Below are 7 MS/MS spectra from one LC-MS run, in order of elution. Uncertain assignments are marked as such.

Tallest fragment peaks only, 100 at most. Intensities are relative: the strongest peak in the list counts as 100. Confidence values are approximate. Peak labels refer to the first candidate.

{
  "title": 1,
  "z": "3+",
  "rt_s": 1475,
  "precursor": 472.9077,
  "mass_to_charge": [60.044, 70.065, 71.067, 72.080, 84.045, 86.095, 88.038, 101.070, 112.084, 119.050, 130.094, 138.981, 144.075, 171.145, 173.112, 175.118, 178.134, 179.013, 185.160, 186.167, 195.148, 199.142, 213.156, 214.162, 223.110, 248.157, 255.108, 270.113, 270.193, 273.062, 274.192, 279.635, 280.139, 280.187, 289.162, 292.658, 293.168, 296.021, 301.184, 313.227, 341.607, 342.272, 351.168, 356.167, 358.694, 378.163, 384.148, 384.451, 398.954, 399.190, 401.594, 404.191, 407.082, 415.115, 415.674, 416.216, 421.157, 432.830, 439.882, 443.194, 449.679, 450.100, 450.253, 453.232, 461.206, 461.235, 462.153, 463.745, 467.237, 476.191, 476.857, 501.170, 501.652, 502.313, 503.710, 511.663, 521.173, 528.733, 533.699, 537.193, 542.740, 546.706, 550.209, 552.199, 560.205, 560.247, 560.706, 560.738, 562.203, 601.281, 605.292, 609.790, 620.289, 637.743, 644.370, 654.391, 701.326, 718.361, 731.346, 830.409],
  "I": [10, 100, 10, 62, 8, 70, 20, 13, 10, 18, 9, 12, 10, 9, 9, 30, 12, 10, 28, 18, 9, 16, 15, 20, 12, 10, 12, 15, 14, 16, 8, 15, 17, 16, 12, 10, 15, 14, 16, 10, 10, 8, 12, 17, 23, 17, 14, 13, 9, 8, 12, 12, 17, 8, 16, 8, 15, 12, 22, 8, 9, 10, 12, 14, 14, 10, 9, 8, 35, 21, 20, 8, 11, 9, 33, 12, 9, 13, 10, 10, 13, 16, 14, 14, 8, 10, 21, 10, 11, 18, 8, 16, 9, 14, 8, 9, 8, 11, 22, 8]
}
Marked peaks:
72.080 → V immonium
86.095 → L/I immonium
88.038 → D immonium
175.118 → y1
199.142 → b2
301.184 → y5^2
351.168 → b6^2
358.694 → y6^2
439.882 → y11^3
467.237 → precursor-NH3^3
503.710 → y8^2
560.247 → y9^2
601.281 → y10-NH3^2
609.790 → y10^2
701.326 → b6
Putative peptide: VVVIHDDVNGRR + a calcium ion in place of two protons (+37.947 Da) (site open) - 0.50

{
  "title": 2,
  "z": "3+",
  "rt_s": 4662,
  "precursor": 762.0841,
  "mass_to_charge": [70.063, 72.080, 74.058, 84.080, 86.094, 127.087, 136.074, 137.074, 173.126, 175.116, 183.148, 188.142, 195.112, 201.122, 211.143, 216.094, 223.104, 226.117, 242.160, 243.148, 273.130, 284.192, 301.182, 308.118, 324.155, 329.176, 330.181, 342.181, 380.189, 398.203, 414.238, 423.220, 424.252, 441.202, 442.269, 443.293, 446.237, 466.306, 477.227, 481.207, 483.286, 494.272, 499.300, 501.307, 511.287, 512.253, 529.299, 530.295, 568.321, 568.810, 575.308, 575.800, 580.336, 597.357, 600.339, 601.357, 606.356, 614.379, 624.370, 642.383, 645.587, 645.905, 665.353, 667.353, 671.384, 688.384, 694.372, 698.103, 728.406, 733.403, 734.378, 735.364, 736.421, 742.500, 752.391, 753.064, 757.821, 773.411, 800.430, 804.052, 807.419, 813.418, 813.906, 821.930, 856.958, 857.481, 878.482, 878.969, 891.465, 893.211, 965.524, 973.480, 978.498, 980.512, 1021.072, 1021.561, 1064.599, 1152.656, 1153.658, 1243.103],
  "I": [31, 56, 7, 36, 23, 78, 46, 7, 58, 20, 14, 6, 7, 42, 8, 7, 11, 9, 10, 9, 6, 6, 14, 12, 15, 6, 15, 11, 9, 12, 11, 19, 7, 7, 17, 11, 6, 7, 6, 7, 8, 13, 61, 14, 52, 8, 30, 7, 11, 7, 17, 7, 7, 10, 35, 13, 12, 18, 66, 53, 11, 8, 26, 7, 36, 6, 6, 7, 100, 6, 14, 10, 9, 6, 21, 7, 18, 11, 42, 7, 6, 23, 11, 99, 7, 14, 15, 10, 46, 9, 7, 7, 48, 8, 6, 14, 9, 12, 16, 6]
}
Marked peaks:
70.063 → P immonium
72.080 → V immonium
86.094 → L/I immonium
136.074 → Y immonium
173.126 → a2
175.116 → y1
183.148 → int. LP-CO
195.112 → int. PP
201.122 → b2
211.143 → int. LP
324.155 → int. PPE
398.203 → b5-H2O
423.220 → int. PPEV
442.269 → y4
446.237 → y9^2
499.300 → y5
511.287 → b6-H2O
529.299 → b6
575.308 → y11^2
600.339 → y6
624.370 → b7-H2O
642.383 → b7
671.384 → y7
688.384 → b14-H2O^2
728.406 → y8
773.411 → y15^2
807.419 → b16^2
813.418 → y16-NH3^2
821.930 → y16^2
878.482 → y17^2
891.465 → y9
965.524 → b10
978.498 → y10
1064.599 → b11
Putative peptide: TVGTGILPPEVAK[Carbamyl]SYGATGPVAR - 0.90

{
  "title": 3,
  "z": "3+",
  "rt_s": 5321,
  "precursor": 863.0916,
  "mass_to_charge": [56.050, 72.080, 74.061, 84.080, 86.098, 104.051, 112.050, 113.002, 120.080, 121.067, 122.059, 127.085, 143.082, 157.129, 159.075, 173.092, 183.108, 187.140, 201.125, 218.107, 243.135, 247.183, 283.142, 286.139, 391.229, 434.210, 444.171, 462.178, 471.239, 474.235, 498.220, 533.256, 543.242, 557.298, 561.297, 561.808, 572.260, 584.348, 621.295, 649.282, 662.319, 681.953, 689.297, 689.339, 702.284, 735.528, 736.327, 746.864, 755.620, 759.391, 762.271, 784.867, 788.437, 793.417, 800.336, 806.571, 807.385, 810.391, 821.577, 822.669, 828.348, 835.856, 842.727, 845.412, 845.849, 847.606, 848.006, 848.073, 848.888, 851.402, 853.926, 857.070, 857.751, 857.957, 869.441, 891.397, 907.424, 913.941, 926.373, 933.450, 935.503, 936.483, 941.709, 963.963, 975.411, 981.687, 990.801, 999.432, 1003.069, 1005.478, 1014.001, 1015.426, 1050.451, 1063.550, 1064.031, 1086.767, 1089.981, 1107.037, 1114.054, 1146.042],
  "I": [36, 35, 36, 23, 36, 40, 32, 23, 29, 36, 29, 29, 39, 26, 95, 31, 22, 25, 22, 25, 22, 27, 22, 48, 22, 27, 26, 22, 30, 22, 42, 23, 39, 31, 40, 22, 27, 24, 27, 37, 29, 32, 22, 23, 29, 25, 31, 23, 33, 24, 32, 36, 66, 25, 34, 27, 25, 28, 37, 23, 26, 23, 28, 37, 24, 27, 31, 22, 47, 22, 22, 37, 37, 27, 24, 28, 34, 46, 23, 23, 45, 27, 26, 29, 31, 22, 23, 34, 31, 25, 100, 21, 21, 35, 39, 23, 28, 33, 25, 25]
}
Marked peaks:
72.080 → V immonium
74.061 → a1
86.098 → L/I immonium
120.080 → F immonium
159.075 → b2
286.139 → int. GVE
444.171 → b5-H2O
462.178 → b5
543.242 → b6-H2O
584.348 → y6
788.437 → y8
810.391 → y25^3
857.070 → precursor-H2O^3
913.941 → y19^2
935.503 → y9
1005.478 → y21-NH3^2
1014.001 → y21^2
1063.550 → y11
1114.054 → y23^2
Putative peptide: TGSDTVTVDVGVEANGGAFGFGPAAIR with a sodium ion in place of a proton (+21.982 Da); the site is not settled - 0.40

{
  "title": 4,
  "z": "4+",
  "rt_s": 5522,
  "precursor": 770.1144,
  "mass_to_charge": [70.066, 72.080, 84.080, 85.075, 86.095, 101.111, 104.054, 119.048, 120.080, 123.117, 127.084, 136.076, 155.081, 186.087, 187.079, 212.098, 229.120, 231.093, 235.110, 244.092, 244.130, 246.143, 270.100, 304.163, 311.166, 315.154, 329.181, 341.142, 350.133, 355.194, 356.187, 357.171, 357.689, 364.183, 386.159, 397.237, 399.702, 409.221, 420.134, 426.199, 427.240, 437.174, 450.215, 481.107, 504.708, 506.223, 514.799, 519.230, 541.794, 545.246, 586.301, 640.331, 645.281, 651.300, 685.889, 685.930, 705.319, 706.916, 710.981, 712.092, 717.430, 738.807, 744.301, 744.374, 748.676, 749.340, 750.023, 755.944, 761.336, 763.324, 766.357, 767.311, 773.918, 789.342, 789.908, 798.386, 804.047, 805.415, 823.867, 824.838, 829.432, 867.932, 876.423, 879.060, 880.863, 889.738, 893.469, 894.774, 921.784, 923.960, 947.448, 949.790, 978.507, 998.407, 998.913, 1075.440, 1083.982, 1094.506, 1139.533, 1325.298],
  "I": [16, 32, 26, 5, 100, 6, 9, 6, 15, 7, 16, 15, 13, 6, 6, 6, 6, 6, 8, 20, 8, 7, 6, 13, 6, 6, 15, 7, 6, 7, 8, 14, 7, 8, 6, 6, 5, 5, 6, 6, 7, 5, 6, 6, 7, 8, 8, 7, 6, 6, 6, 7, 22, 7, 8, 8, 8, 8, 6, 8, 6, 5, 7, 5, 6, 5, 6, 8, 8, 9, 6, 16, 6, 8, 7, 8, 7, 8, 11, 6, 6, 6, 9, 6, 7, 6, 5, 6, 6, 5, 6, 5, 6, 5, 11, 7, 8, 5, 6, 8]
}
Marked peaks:
70.066 → P immonium
72.080 → V immonium
84.080 → K-NH3 immonium
86.095 → L/I immonium
104.054 → M immonium
120.080 → F immonium
127.084 → a2
136.076 → Y immonium
155.081 → b2
244.130 → int. TAA
350.133 → int. SFD
355.194 → b4
541.794 → b11^2
738.807 → y12^2
767.311 → y13^2
798.386 → b9
823.867 → y14^2
893.469 → b10-H2O
998.407 → y17^2
998.913 → y17^2 13C
1075.440 → y18-NH3^2
1083.982 → y18^2
Putative peptide: GPVTAAETAIK[Carbamyl]SFDIGYDGEDHHIM[Oxidation]SEK - 0.35

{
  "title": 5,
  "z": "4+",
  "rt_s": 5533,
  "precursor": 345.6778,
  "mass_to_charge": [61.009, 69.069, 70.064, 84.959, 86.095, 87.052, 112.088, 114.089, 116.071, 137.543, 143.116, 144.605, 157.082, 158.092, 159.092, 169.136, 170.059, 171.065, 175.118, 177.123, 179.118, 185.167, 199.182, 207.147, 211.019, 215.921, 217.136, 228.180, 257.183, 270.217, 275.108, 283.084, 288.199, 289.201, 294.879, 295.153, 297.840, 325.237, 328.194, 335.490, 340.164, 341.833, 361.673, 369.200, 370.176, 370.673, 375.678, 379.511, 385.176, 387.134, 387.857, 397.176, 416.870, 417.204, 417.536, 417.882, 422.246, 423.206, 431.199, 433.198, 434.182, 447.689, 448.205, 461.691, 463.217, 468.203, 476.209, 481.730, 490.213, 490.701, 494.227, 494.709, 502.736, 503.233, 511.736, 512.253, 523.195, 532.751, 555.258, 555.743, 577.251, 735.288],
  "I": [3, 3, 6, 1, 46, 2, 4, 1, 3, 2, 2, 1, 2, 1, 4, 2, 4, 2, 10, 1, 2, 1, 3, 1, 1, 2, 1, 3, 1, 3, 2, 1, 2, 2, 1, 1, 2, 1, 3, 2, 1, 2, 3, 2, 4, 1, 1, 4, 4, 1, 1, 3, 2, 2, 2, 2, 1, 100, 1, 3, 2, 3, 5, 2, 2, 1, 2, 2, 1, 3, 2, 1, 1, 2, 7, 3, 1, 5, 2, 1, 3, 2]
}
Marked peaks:
70.064 → P immonium
86.095 → L/I immonium
112.088 → R-NH3 immonium
144.605 → y2^2
158.092 → y1-NH3
159.092 → W immonium
175.118 → y1
199.182 → a2
288.199 → y2
328.194 → y3-NH3
370.176 → y6^2
463.217 → y7^2
502.736 → y8-H2O^2
503.233 → y8-NH3^2
511.736 → y8^2
577.251 → y9^2
Putative peptide: ILMPWLNEGIR + a calcium ion in place of two protons (+37.947 Da) (site open) - 0.35

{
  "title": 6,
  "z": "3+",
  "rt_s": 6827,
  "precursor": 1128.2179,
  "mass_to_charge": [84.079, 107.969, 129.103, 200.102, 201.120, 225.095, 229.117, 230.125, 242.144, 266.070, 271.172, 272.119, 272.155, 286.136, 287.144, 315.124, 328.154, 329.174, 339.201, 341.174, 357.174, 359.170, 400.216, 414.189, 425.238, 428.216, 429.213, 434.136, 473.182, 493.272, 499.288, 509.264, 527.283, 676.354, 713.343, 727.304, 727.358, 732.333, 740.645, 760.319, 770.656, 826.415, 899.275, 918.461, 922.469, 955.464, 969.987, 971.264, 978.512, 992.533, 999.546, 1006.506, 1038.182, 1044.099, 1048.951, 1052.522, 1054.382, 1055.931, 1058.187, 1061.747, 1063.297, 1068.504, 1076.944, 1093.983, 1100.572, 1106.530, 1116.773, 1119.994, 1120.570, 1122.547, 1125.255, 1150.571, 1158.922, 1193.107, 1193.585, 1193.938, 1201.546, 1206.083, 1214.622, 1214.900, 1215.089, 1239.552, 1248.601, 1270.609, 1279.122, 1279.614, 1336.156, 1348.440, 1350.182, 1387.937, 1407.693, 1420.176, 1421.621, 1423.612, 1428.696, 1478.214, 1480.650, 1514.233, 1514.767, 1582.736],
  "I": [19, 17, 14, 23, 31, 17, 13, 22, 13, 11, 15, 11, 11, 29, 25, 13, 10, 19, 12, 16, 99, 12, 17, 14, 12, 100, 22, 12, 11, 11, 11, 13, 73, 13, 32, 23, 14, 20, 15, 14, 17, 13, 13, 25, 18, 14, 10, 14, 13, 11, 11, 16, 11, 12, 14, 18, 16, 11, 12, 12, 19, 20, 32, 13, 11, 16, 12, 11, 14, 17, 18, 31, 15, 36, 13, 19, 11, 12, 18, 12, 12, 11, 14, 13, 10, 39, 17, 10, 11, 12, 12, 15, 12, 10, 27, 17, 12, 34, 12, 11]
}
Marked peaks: no assignments
Putative peptide: no reliable match

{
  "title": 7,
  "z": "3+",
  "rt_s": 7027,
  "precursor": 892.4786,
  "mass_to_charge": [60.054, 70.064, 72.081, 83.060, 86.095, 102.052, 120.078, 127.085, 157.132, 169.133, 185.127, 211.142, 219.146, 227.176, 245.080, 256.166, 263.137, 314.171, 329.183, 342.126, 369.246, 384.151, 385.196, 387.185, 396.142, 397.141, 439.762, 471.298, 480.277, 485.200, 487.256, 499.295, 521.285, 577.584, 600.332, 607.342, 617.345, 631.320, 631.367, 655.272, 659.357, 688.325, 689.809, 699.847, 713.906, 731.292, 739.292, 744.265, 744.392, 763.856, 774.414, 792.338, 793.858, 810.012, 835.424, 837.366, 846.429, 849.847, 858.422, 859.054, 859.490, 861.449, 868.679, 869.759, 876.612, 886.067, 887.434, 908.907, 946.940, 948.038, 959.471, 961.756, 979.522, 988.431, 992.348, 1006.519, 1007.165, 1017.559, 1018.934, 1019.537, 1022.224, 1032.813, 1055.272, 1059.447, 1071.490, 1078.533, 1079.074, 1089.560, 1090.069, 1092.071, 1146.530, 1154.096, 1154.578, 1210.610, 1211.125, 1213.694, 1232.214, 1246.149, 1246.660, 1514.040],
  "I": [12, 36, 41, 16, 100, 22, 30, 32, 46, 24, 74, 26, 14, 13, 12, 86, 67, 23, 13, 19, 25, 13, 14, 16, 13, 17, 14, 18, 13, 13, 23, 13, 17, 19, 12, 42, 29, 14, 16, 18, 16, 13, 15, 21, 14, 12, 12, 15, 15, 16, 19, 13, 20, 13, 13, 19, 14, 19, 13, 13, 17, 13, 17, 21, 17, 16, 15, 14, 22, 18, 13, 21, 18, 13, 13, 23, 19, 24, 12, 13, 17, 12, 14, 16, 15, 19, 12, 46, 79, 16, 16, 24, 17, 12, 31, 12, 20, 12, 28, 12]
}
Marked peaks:
70.064 → P immonium
72.081 → V immonium
86.095 → L/I immonium
157.132 → a2
185.127 → b2
256.166 → b3
314.171 → int. ALE
329.183 → y3-NH3
369.246 → b4
387.185 → int. SALD
480.277 → b5-H2O
487.256 → int. PEFI
607.342 → y12^2
631.367 → y6
846.429 → y16^2
859.490 → y8
1017.559 → y10
1089.560 → y20^2
1090.069 → y20^2 13C
1154.096 → y21^2
1210.610 → y22^2
1213.694 → y12
1246.149 → y23^2
1246.660 → y23^2 13C
Putative peptide: ALALEPEFIVLDEPVSALDVSVQAK with a sodium ion in place of a proton (+21.982 Da) (unlocalised) - 0.40

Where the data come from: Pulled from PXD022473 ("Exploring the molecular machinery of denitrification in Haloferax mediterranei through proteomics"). Species of origin: Haloferax mediterranei ATCC 33500. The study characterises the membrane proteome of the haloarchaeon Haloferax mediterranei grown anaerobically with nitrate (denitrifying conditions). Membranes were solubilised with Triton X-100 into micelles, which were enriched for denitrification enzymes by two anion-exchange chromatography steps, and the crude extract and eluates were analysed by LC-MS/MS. Experimental condition: strain: R-4 (ATCC 33500); material: membrane fraction (detergent micelles); genotype: wild type; treatment: anaerobic with 50 mM nitrate (denitrifying); time: 6 days anaerobic incubation; medium: 20% salt water with 0.5% yeast extract; extract: Triton X-100 solubilised membrane proteins; method: reversed-phase peptide LC, positive ESI QTOF, Auto MS/MS. The protein sample was treated with trypsin for digestion. Fragmentation | CID.